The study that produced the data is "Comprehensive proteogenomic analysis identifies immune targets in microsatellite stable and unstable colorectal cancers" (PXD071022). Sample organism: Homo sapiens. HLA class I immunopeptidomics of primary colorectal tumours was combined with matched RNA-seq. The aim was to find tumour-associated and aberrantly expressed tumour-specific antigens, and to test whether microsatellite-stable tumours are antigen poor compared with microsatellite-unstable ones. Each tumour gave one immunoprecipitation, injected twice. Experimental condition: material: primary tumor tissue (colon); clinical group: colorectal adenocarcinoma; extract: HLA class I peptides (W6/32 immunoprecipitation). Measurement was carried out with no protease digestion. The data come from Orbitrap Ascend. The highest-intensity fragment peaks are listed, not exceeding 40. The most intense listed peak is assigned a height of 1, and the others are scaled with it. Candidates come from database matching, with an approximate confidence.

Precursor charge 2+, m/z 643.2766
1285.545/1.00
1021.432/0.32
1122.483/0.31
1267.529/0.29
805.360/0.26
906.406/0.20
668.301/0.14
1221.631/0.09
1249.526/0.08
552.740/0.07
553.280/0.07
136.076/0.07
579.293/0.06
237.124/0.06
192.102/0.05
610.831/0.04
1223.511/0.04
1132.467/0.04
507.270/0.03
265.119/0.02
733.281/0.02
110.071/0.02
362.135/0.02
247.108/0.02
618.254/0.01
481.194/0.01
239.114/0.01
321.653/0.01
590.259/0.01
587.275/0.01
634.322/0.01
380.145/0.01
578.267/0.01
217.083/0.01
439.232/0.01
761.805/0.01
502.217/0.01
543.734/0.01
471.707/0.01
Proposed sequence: YTDTHDNTRY
Confidence: 0.99
PTMs: none
Elemental formula: C54H76N16O21
Theoretical neutral mass: 1284.5371 Da
Precursor mass error: +1.2 ppm
Cleavages seen: 8 of 9
Source protein: Protein patched homolog 1 (PTCH1, Q13635)
Position in protein: 630-639
Taxon: Homo sapiens
Measured neutral mass: 1284.539 Da
Order not shown by the fragments: T8-R9
Fragment annotation:
1285.545/1.00 precursor+
1021.432/0.32 y(8)+
1122.483/0.31 y(9)+
1267.529/0.29 n/a
805.360/0.26 y(6)+
906.406/0.20 y(7)+
668.301/0.14 y(5)+
1221.631/0.09 n/a
1249.526/0.08 n/a
552.740/0.07 b(9)++
553.280/0.07 y(4)+
136.076/0.07 imm(Y)
579.293/0.06 n/a
237.124/0.06 a(2)+
192.102/0.05 n/a
610.831/0.04 n/a
1223.511/0.04 n/a
1132.467/0.04 n/a
507.270/0.03 n/a
265.119/0.02 b(2)+
733.281/0.02 b(6)+
110.071/0.02 imm(H)
362.135/0.02 b(3)-H2O+
247.108/0.02 b(2)-H2O+
618.254/0.01 b(5)+
481.194/0.01 b(4)+
239.114/0.01 internal TH
321.653/0.01 n/a
590.259/0.01 a(5)+
587.275/0.01 n/a
634.322/0.01 n/a
380.145/0.01 b(3)+
578.267/0.01 n/a
217.083/0.01 internal TD
439.232/0.01 y(3)+
761.805/0.01 n/a
502.217/0.01 y(8)-H2O++
543.734/0.01 b(9)-H2O++
471.707/0.01 n/a